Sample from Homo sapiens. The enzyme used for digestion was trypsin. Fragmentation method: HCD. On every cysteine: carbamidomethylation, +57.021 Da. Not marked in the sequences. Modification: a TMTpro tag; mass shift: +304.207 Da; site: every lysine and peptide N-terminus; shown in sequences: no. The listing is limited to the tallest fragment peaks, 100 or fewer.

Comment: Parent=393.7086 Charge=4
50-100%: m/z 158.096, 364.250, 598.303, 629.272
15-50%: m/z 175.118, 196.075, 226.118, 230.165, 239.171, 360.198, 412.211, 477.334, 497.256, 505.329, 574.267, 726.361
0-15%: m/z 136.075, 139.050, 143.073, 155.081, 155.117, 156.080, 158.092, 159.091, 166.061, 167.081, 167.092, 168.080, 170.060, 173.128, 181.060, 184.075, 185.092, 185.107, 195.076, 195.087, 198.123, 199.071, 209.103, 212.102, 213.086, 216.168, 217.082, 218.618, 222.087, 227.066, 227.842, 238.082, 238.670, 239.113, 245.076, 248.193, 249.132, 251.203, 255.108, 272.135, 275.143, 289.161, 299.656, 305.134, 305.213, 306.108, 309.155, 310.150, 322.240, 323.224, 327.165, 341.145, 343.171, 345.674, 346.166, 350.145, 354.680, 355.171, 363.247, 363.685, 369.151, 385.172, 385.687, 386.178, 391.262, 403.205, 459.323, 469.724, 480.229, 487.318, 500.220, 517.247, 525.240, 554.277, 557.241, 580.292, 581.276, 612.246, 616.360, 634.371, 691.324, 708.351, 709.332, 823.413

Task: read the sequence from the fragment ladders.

Precursor (4+) at m/z 393.7086: neutral mass 1570.805 Da.

y series | from C-terminus | start H2O + H+ (19.018):
y1 175.118: +156.100 = R
y2 289.161: +114.043 = N
y3 360.198: +71.037 = A
y4 497.256: +137.058 = H
y5 598.303: +101.047 = T
y6 726.361: +128.058 = Q
y7 823.413: +97.052 = P
The gap from the last y ion to the whole peptide (MH+) is 748.40, which corresponds to unidentified residues

The b series is read from the N-terminus and starts from a proton (1.007):
b2 505.329: +504.322 = perhaps L/I + S, or T + V, after taking off the terminal +304.21 (order unknown)
b3 634.371: +129.042 = E

Between the cleavages of b 634.371 and y 823.413, by the precursor mass: 115.04 = D

Sequence with mass gaps: <504.322>EDPQTHANR.

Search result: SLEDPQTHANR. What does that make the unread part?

504.322 = (tmtpro)-SL (calculated 504.323)
Peptide mass: 1570.802 Da (calculated).

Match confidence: 0.99
Labelled peaks: [(158.092, "y1-NH3"), (175.118, "y1"), (185.092, "DP-CO internal"), (198.123, "PQ-CO internal"), (209.103, "HA internal"), (213.086, "DP internal"), (217.082, "ED-CO internal"), (226.118, "PQ internal"), (227.066, "ED-H2O internal"), (239.113, "TH internal"), (245.076, "ED internal"), (249.132, "y4 2+"), (272.135, "y2-NH3"), (275.143, "y7 3+"), (289.161, "y2"), (299.656, "y5 2+"), (305.213, "cleaved tag"), (309.155, "PQT-H2O internal"), (310.150, "THA internal"), (327.165, "PQT internal"), (341.145, "DPQ internal"), (343.171, "y3-NH3"), (354.680, "y6-H2O 2+"), (355.171, "y6-NH3 2+"), (360.198, "y3"), (363.685, "y6 2+"), (364.250, "a1"), (403.205, "y7-H2O 2+"), (412.211, "y7 2+"), (469.724, "y8 2+"), (477.334, "a2"), (480.229, "y4-NH3"), (487.318, "b2-H2O"), (497.256, "y4"), (505.329, "b2"), (525.240, "y9-H2O 2+"), (580.292, "y5-H2O"), (581.276, "y5-NH3"), (598.303, "y5"), (616.360, "b3-H2O"), (634.371, "b3"), (708.351, "y6-H2O"), (709.332, "y6-NH3"), (726.361, "y6"), (823.413, "y7")]